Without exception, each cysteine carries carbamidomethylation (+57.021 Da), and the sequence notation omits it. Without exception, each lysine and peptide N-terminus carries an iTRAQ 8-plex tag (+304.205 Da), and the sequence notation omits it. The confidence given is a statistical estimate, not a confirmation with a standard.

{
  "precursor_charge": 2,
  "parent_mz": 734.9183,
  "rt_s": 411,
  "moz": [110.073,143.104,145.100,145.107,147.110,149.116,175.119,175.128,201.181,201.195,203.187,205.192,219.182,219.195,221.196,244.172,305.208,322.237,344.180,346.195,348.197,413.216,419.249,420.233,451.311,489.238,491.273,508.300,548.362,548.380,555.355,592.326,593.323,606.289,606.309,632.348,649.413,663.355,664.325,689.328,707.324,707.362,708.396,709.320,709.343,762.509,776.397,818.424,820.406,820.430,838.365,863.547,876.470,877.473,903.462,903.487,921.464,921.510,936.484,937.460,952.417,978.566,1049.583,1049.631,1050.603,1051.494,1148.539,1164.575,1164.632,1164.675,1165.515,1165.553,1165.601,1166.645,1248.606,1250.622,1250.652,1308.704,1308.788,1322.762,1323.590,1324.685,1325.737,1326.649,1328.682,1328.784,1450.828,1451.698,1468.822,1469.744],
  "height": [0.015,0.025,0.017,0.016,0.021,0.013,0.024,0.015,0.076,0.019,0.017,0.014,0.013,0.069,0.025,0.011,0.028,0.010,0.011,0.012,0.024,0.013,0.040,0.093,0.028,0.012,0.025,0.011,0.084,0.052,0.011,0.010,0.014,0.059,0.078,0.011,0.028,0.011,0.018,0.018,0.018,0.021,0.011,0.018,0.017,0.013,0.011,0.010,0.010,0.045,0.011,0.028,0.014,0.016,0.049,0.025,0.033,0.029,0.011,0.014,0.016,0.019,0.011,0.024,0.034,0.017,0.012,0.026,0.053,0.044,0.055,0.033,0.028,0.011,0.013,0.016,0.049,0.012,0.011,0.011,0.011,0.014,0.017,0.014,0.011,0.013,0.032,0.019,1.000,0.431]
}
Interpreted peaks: y1 +K at 451.311, y2 +P at 548.362, y3 +T at 649.413, y4 +I at 762.509, y5 +T at 863.547, y6 +D at 978.566, y7 +A at 1049.631, b1 +D at 420.233, b2 +A at 491.273, b3 +D at 606.309, b4 +T at 707.362, b5 +I at 820.430, b6 +T at 921.464, b4-H2O at 689.328, b6-H2O at 903.462, intact tag at 305.208
Call: DADTITPK
Match confidence: 0.99
Modifications: only the fixed ones | Precursor error: -11.8 ppm | Intensity explained: 17% | Backbone bonds with an ion: 7 of 7 | Residues the ladder does not order: none

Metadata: Taxon: Arachis hypogaea. Conditions of this sample: run type: fraction series; material: shell; extract: high-pH reversed-phase peptide fraction; itraq channels: mixed treatment conditions. Protease for the digest: trypsin. MS instrument: TripleTOF 5600.